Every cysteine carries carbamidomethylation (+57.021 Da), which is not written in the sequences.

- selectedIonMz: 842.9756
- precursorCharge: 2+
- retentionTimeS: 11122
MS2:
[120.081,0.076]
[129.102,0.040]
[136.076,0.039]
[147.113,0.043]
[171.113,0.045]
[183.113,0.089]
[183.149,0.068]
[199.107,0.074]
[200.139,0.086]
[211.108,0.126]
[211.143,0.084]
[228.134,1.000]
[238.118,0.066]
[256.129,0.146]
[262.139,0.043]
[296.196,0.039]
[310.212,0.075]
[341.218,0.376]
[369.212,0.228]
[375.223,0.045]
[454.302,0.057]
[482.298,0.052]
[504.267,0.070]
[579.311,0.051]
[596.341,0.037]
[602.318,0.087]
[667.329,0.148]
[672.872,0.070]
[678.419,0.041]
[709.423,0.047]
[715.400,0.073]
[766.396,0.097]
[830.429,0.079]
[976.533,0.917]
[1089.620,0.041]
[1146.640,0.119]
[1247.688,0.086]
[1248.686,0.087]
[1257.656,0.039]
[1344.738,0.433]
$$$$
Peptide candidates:
  LNLPTGIPIVYELN(+0.98)K, probability 0.99
Matched intensity: 91%
Backbone bonds with an ion: 12 of 14
Protein match: Phosphoglycerate mutase 2 (PGAM2, P15259)
Position in protein: 208-222
Precursor neutral mass: 1683.937 Da
Residues whose order the peaks leave open: L1-N2, P8-I9
Fragment ions:
mz,ion
147.113,y1
262.139,y2
375.223,y3
504.267,y4
667.329,y5
766.396,y6
976.533,y8
1089.620,y9
1146.640,y10
1247.688,y11
1344.738,y12
672.872,y12^2
228.134,b2
341.218,b3
596.341,b6
709.423,b7
129.102,y1-H2O
211.108,b2-NH3
579.311,b6-NH3
200.139,a2
171.113,int GI
183.149,int LP-CO
199.107,int PT
211.143,int LP
238.118,int PTG-H2O
256.129,int PTG
310.212,int PIV
369.212,int LPTG
602.318,int PIVYE
715.400,int PIVYEL
136.076,imm Y
1248.686,y11 iso1

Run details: Sampled organism(s): Homo sapiens. Conditions of this sample: run type: fraction series; strain: HEK293; material: cells; dose: 250 µg peptide; fraction: 03. These are HCD spectra.